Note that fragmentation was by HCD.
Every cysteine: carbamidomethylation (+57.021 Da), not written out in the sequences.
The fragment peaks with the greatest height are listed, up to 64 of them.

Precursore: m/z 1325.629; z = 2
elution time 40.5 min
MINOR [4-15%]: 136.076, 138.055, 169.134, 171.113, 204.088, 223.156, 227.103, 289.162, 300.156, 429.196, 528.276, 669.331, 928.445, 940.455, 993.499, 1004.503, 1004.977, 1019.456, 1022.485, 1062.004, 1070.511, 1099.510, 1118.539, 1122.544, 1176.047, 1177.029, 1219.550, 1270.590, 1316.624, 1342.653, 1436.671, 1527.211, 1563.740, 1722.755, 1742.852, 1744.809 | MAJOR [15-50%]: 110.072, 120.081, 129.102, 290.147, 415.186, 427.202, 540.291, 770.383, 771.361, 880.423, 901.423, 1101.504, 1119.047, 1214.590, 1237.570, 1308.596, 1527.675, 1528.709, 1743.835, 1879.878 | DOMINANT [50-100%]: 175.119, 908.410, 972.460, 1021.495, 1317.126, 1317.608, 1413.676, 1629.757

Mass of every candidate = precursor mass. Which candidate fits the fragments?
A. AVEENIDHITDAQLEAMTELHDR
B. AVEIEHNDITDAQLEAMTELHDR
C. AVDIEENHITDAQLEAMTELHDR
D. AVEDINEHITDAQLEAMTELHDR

Result: D, AVEDINEHITDAQLEAMTELHDR.

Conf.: confident, 99%
Peaks accounted for:
ion	m/z
immonium H	110.07
b2	171.11
y1	175.12
y2	290.15
b3	300.16
b4	415.19
y3	427.20
b5	528.28
y4	540.29
y5	669.33
y6	770.38
b7	771.36
a8	880.42
y7	901.42
b8	908.41
y16^2	940.46
y8	972.46
a9	993.50
y17^2	1004.98
b9	1021.50
y18^2	1062.00
y9	1101.50
y19^2	1118.54
b10	1122.54
y20^2	1176.05
y10	1214.59
b11-18	1219.55
b11	1237.57
b12	1308.60
prec-18^2	1316.62
prec-17^2	1317.13
y11	1342.65
y12	1413.68
b13	1436.67
y13	1528.71
y14	1629.76
y15	1742.85
y16	1879.88